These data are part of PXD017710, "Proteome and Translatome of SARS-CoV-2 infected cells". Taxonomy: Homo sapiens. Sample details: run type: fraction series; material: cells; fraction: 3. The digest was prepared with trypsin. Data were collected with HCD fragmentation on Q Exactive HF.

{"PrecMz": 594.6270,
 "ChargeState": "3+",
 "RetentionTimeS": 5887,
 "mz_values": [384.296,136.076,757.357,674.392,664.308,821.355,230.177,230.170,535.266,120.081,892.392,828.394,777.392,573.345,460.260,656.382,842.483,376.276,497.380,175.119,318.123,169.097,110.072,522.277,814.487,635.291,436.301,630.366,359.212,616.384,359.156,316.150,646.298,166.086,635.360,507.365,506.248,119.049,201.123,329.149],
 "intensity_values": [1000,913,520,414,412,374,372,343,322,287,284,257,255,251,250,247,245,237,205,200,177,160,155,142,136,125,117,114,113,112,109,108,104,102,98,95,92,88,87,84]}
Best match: [TMT6plex]-M[Oxidation]EEADALIESLC[Carbamidomethyl]R
How sure: 99%
Next best: n/a
PTMs: a TMT 6/10/11-plex tag on the N-terminus, oxidation on M1 and carbamidomethylation on C12 | Mass error: +3.0 ppm | Explained intensity: 36% | Source protein: 26S proteasome non-ATPase regulatory subunit 1 (PSMD1, Q99460) | Residues: 560-572 | Taxon: Homo sapiens | Observed mass: 1780.859 Da
Ions assigned: y1 175.119; y4 535.266; y5 664.308; y6 777.392; b2 506.248; b3 635.291; b5 821.355; b6 892.392; y2-NH3 318.123; y5-H2O 646.298; b5-CH4SO 757.357; b6-CH4SO 828.394; cleaved tag 230.170